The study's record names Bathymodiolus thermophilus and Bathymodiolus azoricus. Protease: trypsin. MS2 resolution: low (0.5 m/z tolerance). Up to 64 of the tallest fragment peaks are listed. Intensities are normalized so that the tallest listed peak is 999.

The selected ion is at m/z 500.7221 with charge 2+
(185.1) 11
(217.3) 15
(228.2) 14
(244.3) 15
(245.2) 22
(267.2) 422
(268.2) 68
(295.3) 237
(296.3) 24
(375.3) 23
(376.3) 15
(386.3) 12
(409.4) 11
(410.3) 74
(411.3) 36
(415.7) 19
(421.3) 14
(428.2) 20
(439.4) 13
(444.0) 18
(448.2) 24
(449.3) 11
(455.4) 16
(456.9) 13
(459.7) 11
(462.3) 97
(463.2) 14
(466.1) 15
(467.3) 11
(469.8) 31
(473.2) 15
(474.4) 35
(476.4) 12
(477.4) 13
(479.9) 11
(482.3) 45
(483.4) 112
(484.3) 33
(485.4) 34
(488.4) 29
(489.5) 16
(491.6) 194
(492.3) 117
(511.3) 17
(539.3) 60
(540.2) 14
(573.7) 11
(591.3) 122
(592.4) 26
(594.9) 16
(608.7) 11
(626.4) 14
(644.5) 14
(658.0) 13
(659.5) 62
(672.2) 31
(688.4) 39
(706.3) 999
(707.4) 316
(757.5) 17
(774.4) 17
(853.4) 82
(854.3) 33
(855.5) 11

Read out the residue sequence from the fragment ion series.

The neutral mass of the precursor (m/z 500.7221, 2+) is 999.430 Da.

y series from the C-terminal end, starting value H2O + H+ (19.018):
y ion 375.3: +356.3 = residues left unassigned
y ion 462.3: +87.0 = S
y ion 591.3: +129.0 = E
y ion 706.3: +115.0 = D
y ion 853.4: +147.1 = F
MH+ exceeds the last y ion by 147.0, corresponding to F

b ladder as read from the N-terminus, with a proton (1.007) as the base:
b2 295.3: +294.3 = perhaps F + F, or F + M(+15.99), or M + Y, or M(+15.99) + M(+15.99) (order unknown)
b3 410.3: +115.0 = D
b4 539.3: +129.0 = E
b ion 854.3: +315.0 = perhaps E + W (order unknown)
(MH+ - H2O) less the final b ion: 128.1 = K/Q

b 854.3 plus y 375.3 differs from the neutral mass plus two protons by 228.2 = perhaps D + L/I, or E + V, or M + P, or N + N (order unknown)

From these steps alone: FFDES[gap 228.2](K/Q).

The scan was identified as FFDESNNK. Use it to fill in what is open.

228.2 Da is NN, whose residues add up to 228.086.
Peptide mass: 999.430 Da (calculated).

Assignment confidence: very strong
Peak annotations: {"267.2": "a2", "295.3": "b2", "375.3": "y3", "410.3": "b3", "462.3": "y4", "463.2": "y4 13C", "491.6": "prec-H2O²⁺", "539.3": "b4", "540.2": "b4 13C", "591.3": "y5", "592.4": "y5 13C", "688.4": "y6-H2O", "706.3": "y6", "707.4": "y6 13C", "853.4": "y7", "854.3": "b7", "855.5": "b7 13C"}